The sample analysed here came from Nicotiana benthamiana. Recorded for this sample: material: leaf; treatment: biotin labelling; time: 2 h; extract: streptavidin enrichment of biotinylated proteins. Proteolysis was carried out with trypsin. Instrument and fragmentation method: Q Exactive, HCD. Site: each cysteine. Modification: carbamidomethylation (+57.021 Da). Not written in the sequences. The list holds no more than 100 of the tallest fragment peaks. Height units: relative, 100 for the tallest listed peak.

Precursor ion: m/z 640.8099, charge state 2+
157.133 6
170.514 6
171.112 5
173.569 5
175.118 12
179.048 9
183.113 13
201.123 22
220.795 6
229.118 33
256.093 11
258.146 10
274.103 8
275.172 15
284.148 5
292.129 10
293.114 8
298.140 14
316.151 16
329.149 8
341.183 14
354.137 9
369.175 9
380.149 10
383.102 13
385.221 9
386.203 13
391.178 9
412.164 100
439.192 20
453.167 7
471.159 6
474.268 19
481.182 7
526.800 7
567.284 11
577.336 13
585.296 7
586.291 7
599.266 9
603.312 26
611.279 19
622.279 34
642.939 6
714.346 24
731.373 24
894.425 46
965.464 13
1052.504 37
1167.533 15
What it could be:
#1 LDSAYQEAQQK, 99%
Calculated monoisotopic mass: 1279.6044 Da | Precursor mass error: +0.6 ppm | Cleavages seen: 8 of 10 | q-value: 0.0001
Matched peaks: 201.123 is a2, 229.118 is b2, 256.093 is int(DSA-H2O), 258.146 is y2-NH3, 274.103 is int(DSA), 275.172 is y2, 292.129 is int(YQ), 298.140 is b3-H2O, 316.151 is b3, 329.149 is int(QEA), 369.175 is b4-H2O, 385.221 is y3-H2O, 386.203 is y3-NH3, 474.268 is y4, 585.296 is y5-H2O, 586.291 is y5-NH3, 603.312 is y5, 714.346 is y6-NH3, 731.373 is y6, 894.425 is y7, 965.464 is y8, 1052.504 is y9, 1167.533 is y10